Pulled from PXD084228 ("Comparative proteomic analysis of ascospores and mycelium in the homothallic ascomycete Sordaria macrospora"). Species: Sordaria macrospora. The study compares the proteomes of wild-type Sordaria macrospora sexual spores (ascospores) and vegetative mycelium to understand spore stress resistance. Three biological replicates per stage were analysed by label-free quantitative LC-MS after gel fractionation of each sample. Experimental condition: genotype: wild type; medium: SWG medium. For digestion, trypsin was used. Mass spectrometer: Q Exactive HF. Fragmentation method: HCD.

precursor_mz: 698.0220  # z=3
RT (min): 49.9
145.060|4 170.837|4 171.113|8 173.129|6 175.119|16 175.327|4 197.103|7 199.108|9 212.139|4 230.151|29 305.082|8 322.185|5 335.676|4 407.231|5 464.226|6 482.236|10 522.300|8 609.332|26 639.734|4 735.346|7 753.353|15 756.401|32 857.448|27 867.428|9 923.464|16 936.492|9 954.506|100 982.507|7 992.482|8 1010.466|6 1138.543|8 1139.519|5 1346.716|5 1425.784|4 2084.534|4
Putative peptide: [+57.0215]-SLSHPSSLGSQPTFSSLFR, 75%; SLSH[+57.0215]PSSLGSQPTFSSLFR, 15%
The fragments leave the site open.
Source protein: SHSP domain-containing protein (SMACR_09240, A0A8S8ZPG0); Location: 8-26; Protein's organism: Sordaria macrospora
Interpreted peaks, assuming the first:
* 175.119 = y1 +R
* 322.185 = y2 +F
* 522.300 = y4 +SL
* 609.332 = y5 +S
* 756.401 = y6 +F
* 857.448 = y7 +T
* 954.506 = y8 +P
* 145.060 = b1 +[+57.0215]-S
* 482.236 = b4 +LSH
* 753.353 = b7 +PSS
* 923.464 = b9 +LG
* 1138.543 = b11 +SQ
* 936.492 = y8-H2O
* 464.226 = b4-H2O
* 735.346 = b7-H2O
* 992.482 = b10-H2O
* 230.151 = a2
* 171.113 = internal LG
* 199.108 = internal PT